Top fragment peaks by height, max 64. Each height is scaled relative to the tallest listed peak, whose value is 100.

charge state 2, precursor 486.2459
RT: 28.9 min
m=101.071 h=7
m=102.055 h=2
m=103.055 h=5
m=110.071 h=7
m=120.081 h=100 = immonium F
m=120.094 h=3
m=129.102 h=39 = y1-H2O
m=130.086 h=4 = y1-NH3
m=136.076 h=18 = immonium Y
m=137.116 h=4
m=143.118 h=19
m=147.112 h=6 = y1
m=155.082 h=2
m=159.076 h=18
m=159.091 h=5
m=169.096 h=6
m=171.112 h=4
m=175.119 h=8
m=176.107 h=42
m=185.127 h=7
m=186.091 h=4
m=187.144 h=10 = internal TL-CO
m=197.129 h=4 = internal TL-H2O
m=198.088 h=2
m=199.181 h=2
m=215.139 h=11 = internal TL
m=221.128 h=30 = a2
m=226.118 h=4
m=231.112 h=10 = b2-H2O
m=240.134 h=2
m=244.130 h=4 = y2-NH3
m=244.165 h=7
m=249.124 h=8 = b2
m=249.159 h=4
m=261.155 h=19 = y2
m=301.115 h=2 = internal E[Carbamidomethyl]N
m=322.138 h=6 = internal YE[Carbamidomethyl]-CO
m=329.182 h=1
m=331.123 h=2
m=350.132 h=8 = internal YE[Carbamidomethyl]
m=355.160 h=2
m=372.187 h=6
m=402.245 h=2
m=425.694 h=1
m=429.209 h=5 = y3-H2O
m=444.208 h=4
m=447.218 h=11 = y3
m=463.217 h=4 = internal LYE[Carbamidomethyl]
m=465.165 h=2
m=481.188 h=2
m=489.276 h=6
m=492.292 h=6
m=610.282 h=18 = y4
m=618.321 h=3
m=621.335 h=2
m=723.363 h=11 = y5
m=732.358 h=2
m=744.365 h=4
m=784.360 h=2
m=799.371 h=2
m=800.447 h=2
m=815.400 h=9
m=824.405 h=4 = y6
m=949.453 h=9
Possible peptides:
1. FTLYE[Carbamidomethyl]NK (0.90)
Mods: carbamidomethylation on E5
Molecular formula: C45H66N10O14
Error: +1.3 ppm
Backbone bonds with an ion: 6 of 6
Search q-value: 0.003
Protein: DNA-directed RNA polymerase I subunit RPA49 (POLR1E, Q9GZS1)
Residues: 41-47
Protein's organism: Homo sapiens
Observed mass: 970.477 Da
Order not shown by the fragments: none

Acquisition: The sample analysed here came from Homo sapiens. Recorded for this sample: strain: HEK293T; material: nuclear extract pull-down; extract: mononucleosome pull-down, in-gel digest; bait: H2AK119ub1 mononucleosome and unmodified H2A mononucleosome mixed. The peptides result from digestion with trypsin. Instrument: Q Exactive, HCD.